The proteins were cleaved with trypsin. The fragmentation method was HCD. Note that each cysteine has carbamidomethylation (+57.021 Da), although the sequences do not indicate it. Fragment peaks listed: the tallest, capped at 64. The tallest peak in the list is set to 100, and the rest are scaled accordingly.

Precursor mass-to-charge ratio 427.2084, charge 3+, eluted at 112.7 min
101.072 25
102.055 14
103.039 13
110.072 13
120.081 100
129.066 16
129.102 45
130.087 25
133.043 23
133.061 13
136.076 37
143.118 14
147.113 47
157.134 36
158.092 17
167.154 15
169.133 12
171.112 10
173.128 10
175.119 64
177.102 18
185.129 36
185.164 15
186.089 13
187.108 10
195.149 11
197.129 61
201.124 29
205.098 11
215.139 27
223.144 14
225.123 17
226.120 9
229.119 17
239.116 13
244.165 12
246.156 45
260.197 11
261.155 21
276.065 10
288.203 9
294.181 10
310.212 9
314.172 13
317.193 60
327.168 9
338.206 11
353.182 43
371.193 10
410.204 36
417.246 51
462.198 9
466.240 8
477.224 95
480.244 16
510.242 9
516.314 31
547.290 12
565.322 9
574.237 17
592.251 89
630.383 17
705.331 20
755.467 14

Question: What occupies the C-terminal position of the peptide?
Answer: R (arginine).

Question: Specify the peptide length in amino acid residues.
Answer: It contains 11 residues.

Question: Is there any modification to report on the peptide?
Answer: None.

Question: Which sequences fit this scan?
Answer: {"EIQGFLDCAAR": "99%"}

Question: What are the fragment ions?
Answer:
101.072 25 imm. Q
102.055 14 a1
103.039 13 n/a
110.072 13 n/a
120.081 100 imm. F
129.066 16 n/a
129.102 45 n/a
130.087 25 n/a
133.043 23 imm. C(cam)
133.061 13 n/a
136.076 37 n/a
143.118 14 n/a
147.113 47 n/a
157.134 36 n/a
158.092 17 y1-NH3
167.154 15 n/a
169.133 12 n/a
171.112 10 n/a
173.128 10 n/a
175.119 64 y1
177.102 18 internal-GF-CO
185.129 36 n/a
185.164 15 n/a
186.089 13 internal-QG
187.108 10 n/a
195.149 11 n/a
197.129 61 n/a
201.124 29 internal-LD-CO
205.098 11 internal-GF
215.139 27 a2
223.144 14 n/a
225.123 17 b2-H2O
226.120 9 n/a
229.119 17 internal-LD
239.116 13 y4²⁺
244.165 12 n/a
246.156 45 y2
260.197 11 n/a
261.155 21 n/a
276.065 10 internal-DC
288.203 9 n/a
294.181 10 n/a
310.212 9 n/a
314.172 13 n/a
317.193 60 y3
327.168 9 n/a
338.206 11 n/a
353.182 43 b3-H2O
371.193 10 b3
410.204 36 b4-H2O
417.246 51 n/a
462.198 9 n/a
466.240 8 n/a
477.224 95 y4
480.244 16 n/a
510.242 9 y9-H2O²⁺
516.314 31 n/a
547.290 12 n/a
565.322 9 n/a
574.237 17 y5-H2O
592.251 89 y5
630.383 17 n/a
705.331 20 y6
755.467 14 n/a

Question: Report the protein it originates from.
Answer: Small ribosomal subunit protein mS37 (CHCHD1, Q96BP2), residues 69 to 79.

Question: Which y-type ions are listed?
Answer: y1, y2, y3, y4, y5 and y6.

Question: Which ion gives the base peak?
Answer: m/z: 120.081 | Ion: imm. F | Description: the immonium ion of phenylalanine

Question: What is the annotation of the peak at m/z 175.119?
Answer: m/z 175.119: y1, the last residue (R), charge 1+.